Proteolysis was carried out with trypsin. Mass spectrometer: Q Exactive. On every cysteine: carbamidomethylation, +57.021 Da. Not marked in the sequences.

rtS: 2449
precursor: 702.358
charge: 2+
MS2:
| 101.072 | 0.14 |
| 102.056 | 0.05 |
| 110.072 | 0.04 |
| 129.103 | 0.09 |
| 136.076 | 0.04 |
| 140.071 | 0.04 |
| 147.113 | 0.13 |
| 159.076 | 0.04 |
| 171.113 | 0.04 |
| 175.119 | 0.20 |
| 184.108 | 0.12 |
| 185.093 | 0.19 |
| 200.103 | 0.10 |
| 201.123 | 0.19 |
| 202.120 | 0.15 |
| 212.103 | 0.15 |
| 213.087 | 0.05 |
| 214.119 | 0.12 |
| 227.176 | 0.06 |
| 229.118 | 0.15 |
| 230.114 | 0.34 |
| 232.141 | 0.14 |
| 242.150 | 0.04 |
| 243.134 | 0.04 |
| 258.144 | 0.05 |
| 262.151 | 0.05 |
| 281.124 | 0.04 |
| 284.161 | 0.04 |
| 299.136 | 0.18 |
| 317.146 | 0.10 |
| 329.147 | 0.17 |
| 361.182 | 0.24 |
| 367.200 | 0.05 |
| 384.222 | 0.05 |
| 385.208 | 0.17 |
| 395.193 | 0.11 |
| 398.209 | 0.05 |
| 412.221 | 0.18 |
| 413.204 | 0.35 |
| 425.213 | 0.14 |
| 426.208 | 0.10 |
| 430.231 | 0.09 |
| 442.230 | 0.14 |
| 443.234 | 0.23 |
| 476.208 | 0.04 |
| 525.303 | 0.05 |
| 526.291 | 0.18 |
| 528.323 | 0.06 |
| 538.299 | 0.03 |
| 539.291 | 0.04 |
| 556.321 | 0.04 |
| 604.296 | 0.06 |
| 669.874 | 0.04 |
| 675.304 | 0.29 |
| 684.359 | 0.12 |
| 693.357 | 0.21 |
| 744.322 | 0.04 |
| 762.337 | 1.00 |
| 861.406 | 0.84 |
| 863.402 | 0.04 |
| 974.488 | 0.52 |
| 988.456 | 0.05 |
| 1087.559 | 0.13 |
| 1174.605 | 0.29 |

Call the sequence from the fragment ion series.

The precursor appears at m/z 702.358 with charge 2+; its neutral mass is 1402.701 Da.

y series from the C-terminal end, starting value H2O + H+ (19.018):
y1 175.119: +156.101 = R
y2 232.141: +57.022 = G
y3 361.182: +129.041 = E
y4 476.208: +115.026 = D
y6 675.304: +199.096 = perhaps A + Q (order unknown)
y7 762.337: +87.033 = S
y8 861.406: +99.069 = V
y9 974.488: +113.082 = L/I
y11 1174.605: +200.117 = perhaps L/I + S, or T + V (order unknown)
From the last y ion to the whole peptide (MH+): 229.10 = perhaps Q + T (order unknown)

b series from the N-terminal end, starting value H+ (1.007):
b2 230.114: +229.107 = perhaps Q + T (order unknown)
b3 317.146: +87.032 = S
b4 430.231: +113.085 = L/I

So far the sequence reads [229.107 Da]SLLVS[199.096 Da]DEGR, with masses in place of the unread parts. Any L could be I.

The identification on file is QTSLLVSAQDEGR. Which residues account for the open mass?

Gap 229.107 -> QT (229.106)
Gap 199.096 -> AQ (199.096)
Peptide mass: 1402.705 Da (calculated).

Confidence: near certain, 99%
Fragment assignments: a1 (101.072); imm. E (102.056); int(SA) (159.076); y1 (175.119); int(AQ) (200.103); int(SL) (201.123); a2 (202.120); b2-H2O (212.103); b2-NH3 (213.087); int(LL) (227.176); b2 (230.114); y2 (232.141); int(VSA) (258.144); b3-H2O (299.136); b3 (317.146); y6-H2O++ (329.147); y3 (361.182); b4-H2O (412.221); b4-NH3 (413.204); b4 (430.231); y4 (476.208); b5-H2O (525.303); b5-NH3 (526.291); y6 (675.304); precursor-H2O++ (693.357); y7-H2O (744.322); y7 (762.337); y8 (861.406); y9 (974.488); y11 (1174.605)